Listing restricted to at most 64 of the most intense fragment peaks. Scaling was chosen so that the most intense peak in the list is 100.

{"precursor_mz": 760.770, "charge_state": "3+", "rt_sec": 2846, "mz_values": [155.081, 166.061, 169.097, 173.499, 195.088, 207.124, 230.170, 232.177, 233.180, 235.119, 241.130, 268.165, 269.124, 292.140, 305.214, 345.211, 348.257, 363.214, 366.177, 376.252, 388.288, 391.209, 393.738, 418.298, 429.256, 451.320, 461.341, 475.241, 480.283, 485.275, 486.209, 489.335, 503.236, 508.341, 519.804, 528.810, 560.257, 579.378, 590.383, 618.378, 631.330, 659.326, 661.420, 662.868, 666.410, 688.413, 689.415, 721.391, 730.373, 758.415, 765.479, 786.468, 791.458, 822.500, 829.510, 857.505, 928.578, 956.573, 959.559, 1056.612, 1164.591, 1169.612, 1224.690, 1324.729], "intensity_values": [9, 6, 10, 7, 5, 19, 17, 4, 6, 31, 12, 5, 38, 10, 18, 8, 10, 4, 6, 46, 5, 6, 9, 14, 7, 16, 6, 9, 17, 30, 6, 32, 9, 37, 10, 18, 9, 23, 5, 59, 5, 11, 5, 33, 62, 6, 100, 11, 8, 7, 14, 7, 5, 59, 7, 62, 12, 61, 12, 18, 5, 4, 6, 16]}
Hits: {"(+304.21)-AIEAPAVPGNPHGVSAGK(+304.21)": "99%"}
Modifications: a TMTpro tag on the N-terminus and a TMTpro tag on K18
Elemental formula: C89[13C]14H168N24[15N]4O29
Calculated monoisotopic mass: 2279.2883 Da
Backbone bonds with an ion: 15 of 17
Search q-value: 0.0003
Species: Rattus norvegicus
Measured neutral mass: 2279.288 Da
Matched peaks:
ion	m/z
int PG	155.081
int AP	169.097
int HG	195.088
int PH-28	207.124
int PH	235.119
int PAV	268.165
int PGN	269.124
int PHG	292.140
tag ion	305.214
a1	348.257
int PGNP	366.177
b1	376.252
int PHGV	391.209
y1	451.320
a2	461.341
y7(2+)	480.283
b2	489.335
int PGNPH	503.236
y2	508.341
y8-18(2+)	519.804
y8(2+)	528.810
int PGNPHG	560.257
y3	579.378
a3	590.383
b3	618.378
a4	661.420
y11(2+)	662.868
y4	666.410
b4	689.415
b12-17(2+)	721.391
b13(2+)	758.415
y5	765.479
b5	786.468
y6	822.500
a6	829.510
b6	857.505
a7	928.578
b7	956.573
y7	959.559
y8	1056.612
b10	1224.690
y11	1324.729

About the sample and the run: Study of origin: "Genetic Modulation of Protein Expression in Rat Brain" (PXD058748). This sample is of Rattus norvegicus origin. The sample: material: whole brain. The protein sample was treated with trypsin for digestion. The peptide ions were fragmented by HCD; the mass spectrometer was Orbitrap Fusion.